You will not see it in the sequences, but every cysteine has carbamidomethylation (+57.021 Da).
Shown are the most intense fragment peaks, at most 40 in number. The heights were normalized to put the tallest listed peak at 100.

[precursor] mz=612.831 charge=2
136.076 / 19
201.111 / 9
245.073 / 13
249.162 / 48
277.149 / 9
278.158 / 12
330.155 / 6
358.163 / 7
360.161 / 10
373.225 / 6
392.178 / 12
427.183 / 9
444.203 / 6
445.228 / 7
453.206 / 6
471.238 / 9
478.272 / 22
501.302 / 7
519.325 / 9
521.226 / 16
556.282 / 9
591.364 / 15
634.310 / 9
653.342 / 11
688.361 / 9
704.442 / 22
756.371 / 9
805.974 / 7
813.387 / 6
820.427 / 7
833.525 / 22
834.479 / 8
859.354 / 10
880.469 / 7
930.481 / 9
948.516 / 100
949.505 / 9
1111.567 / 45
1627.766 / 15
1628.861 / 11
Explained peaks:
m/z 136.076: Imm-Y
m/z 249.162: a2
m/z 277.149: b2
m/z 278.158: y2
m/z 358.163: int. DEI
m/z 373.225: y3-H2O
m/z 392.178: b3
m/z 478.272: y4
m/z 521.226: b4
m/z 556.282: y9++
m/z 591.364: y5
m/z 634.310: b5
m/z 704.442: y6
m/z 930.481: y8-H2O
m/z 948.516: y8
m/z 1111.567: y9
Putative peptide: LYDEIISLMK
Confidence in the match: 99%
Runners-up: none close
Mods: none; Chemical formula: C56H93N11O17S; Calculated monoisotopic mass: 1223.6472 Da; Intensity explained: 62%; Backbone bonds with an ion: 7 of 9; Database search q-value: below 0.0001; Source protein: Lysosomal acid lipase/cholesteryl ester hydrolase (Lipa, Q9Z0M5); Position in protein: 385-394; Neutral mass: 1223.647 Da; Residues whose order the peaks leave open: S7-L8, M9-K10

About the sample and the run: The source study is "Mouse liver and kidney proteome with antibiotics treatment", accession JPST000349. Derived from Mus musculus. Sample details: material: liver. Digestion was done with trypsin. Instrument = TripleTOF 5600.